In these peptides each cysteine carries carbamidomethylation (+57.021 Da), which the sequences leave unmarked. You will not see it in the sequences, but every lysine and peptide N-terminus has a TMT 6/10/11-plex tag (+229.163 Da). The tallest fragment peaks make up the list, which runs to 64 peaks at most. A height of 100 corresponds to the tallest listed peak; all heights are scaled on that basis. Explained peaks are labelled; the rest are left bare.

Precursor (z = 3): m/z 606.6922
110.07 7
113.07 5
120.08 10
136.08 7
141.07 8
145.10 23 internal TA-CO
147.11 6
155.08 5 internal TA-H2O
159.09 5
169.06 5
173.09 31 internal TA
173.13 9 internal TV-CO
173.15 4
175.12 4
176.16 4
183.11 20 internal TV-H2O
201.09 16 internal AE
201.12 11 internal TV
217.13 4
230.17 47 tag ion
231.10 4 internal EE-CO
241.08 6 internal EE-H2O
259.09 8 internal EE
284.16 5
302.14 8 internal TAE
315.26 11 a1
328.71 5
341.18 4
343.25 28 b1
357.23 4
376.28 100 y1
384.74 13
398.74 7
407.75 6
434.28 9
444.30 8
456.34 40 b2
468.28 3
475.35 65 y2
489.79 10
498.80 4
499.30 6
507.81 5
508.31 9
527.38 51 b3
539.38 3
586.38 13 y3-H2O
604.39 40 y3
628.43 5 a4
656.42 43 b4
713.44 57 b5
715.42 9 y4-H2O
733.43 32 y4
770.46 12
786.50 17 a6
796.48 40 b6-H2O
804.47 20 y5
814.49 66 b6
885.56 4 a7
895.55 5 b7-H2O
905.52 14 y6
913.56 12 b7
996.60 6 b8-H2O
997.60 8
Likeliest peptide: LIAEGTVTAEEVK [confident]
PTMs: only the fixed ones | Matched intensity: 82% | Cleavages seen: 12 of 12 | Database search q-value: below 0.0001 | Source protein: 2-oxoglutarate dehydrogenase, mitochondrial (Ogdh1, A8JNU6) | Protein's organism: Drosophila melanogaster | Precursor neutral mass: 1817.055 Da

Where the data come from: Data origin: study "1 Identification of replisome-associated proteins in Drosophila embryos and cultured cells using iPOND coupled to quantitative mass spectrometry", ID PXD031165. Source organism: Drosophila melanogaster. Recorded for this sample: extract: iPOND streptavidin pull-down of EdU-labelled nascent chromatin; multiplexed conditions: EdU pulse and thymidine chase replicates. The enzyme used for digestion was trypsin. The spectra were recorded with HCD fragmentation.